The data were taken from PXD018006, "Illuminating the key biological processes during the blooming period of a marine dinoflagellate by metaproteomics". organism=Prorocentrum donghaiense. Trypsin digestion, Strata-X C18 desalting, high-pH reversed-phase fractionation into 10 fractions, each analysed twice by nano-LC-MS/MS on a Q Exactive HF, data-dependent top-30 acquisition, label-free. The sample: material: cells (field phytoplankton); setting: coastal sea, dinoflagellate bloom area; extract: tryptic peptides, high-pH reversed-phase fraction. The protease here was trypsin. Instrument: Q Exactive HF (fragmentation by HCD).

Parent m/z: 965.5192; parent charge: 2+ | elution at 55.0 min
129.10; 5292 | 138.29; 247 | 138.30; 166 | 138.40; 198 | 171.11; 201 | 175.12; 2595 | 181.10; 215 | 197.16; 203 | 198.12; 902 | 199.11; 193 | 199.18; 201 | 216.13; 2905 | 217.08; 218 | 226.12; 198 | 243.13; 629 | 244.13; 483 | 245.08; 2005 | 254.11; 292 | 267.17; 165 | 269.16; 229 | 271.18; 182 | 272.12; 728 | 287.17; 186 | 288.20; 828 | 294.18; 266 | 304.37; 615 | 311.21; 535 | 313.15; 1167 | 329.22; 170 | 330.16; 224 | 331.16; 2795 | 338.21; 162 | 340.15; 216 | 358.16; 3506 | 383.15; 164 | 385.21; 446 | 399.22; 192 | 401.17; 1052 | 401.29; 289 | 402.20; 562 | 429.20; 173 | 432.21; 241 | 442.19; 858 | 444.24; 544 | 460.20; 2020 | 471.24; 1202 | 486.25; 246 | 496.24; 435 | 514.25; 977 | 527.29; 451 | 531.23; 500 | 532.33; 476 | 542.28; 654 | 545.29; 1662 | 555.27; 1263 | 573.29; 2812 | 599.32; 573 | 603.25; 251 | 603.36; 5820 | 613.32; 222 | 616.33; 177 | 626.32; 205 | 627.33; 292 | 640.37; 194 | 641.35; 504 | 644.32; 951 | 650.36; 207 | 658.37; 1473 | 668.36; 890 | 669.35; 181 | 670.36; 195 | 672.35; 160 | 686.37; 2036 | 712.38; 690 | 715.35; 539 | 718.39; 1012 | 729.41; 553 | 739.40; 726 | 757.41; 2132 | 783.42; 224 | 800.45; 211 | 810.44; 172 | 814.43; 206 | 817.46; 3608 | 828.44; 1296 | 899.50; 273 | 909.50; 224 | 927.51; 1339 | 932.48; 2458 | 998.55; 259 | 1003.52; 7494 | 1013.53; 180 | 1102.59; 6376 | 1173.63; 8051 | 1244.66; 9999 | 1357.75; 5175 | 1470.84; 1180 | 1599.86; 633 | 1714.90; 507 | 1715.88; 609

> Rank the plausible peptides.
{"SKDELLAAVADVDAMIIR": "99%"}

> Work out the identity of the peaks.
171.11 int. AV; 175.12 y1; 198.12 b2-H2O; 199.11 b2-NH3; 216.13 b2; 217.08 int. DE-CO; 243.13 int. EL; 244.13 int. KD; 245.08 int. DE; 271.18 y2-NH3; 288.20 y2; 313.15 b3-H2O; 331.16 b3; 340.15 int. DEL-H2O; 358.16 int. DEL; 385.21 int. VADV; 401.17 int. ADVD; 401.29 y3; 432.21 a4; 442.19 b4-H2O; 460.20 b4; 471.24 int. DELL; 486.25 int. KDEL; 532.33 y4; 545.29 a5; 555.27 b5-H2O; 573.29 b5; 603.36 y5; 658.37 a6; 668.36 b6-H2O; 686.37 b6; 718.39 y6; 729.41 a7; 739.40 b7-H2O; 757.41 b7; 800.45 y15^2; 810.44 b8-H2O; 817.46 y7; 828.44 b8; 909.50 b9-H2O; 927.51 b9; 932.48 y8; 998.55 b10; 1003.52 y9; 1102.59 y10; 1173.63 y11; 1244.66 y12; 1357.75 y13; 1470.84 y14; 1599.86 y15; 1714.90 y16

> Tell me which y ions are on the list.
y1, y2, y3, y4, y5, y6, y7, y8, y9, y10, y11, y12, y13, y14, y15 and y16.